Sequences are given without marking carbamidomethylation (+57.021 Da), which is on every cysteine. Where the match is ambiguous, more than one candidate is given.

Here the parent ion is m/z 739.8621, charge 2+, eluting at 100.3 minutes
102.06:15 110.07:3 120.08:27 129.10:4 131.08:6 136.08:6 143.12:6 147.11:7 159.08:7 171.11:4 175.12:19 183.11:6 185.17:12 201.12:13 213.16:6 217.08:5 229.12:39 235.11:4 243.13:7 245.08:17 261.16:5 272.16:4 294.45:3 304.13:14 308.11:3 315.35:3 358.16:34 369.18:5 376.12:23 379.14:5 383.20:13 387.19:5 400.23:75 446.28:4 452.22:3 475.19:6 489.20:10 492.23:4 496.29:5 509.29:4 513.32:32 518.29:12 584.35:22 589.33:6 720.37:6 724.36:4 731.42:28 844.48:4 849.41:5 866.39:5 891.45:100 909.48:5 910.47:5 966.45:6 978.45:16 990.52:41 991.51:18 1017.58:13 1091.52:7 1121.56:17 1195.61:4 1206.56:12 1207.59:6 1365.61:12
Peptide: IDEMVCFALPQR (99%)
Formula: C64H103N17O19S2 | Share of listed intensity explained: 68% | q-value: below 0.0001 | From protein: ATPase family AAA domain-containing protein 3A (Atad3a, Q925I1) | Residues: 466-477 | Protein's organism: Mus musculus | Measured neutral mass: 1477.710 Da
Fragment ions: 891.45 y7; 400.23 y3; 990.52 y8; 229.12 b2; 358.16 b3; 513.32 y4; 731.42 y6; 120.08 imm(F); 376.12 int(DEM); 584.35 y5; 175.12 y1; 1121.56 y9; 245.08 int(DE); 102.06 imm(E); 383.20 y3-NH3; 201.12 a2; 1365.61 y11; 489.20 b4; 475.19 int(DEMV); 496.29 y4-NH3; 217.08 int(DE-CO); 379.14 int(CFA); 492.23 int(CFAL); 308.11 int(CF)

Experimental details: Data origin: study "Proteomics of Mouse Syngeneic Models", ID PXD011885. Organism of origin: Mus musculus. Sample details: strain: CT26; tumor type: colorectal cancer; extract: membrane-enriched fraction. Protease: trypsin. Measured on Q Exactive (HCD).